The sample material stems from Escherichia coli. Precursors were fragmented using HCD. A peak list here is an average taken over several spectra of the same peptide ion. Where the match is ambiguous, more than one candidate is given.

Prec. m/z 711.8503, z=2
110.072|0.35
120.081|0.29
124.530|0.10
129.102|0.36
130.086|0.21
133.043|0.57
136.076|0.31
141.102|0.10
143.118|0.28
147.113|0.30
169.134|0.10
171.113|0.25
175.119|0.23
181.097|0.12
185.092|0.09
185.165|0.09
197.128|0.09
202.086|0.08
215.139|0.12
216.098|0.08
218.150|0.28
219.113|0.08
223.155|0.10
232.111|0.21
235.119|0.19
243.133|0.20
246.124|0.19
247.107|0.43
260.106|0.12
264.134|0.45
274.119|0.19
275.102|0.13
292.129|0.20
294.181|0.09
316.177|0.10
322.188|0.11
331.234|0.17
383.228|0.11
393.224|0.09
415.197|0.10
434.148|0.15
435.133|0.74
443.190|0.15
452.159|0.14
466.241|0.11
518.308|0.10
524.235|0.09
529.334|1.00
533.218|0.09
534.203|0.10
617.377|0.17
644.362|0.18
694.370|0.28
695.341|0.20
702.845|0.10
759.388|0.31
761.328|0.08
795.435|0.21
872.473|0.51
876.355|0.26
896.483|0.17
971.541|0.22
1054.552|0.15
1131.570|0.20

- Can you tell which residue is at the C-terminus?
  Lysine, written K.

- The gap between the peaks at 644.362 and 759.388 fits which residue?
  Gap of 115.026 observed, consistent with residue mass 115.027 for aspartate (D).

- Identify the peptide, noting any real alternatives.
  QYC(cam)VLDDPTLAK, probability 0.99

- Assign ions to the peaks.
  129.102 = y1-H2O, 130.086 = y1-NH3, 133.043 = Imm-C(cam), 136.076 = Imm-Y, 147.113 = y1, 197.128 = int. TL-H2O, 215.139 = int. TL, 218.150 = y2, 232.111 = int. C(cam)V-CO, 260.106 = int. C(cam)V, 264.134 = a2, 274.119 = b2-H2O, 275.102 = b2-NH3, 292.129 = b2, 331.234 = y3, 383.228 = int. PTLA, 434.148 = b3-H2O, 435.133 = b3-NH3, 452.159 = b3, 529.334 = y5, 533.218 = b4-H2O, 534.203 = b4-NH3, 644.362 = y6, 702.845 = p-H2O(2+), 759.388 = y7, 761.328 = b6-H2O, 872.473 = y8, 876.355 = b7-H2O, 971.541 = y9, 1131.570 = y10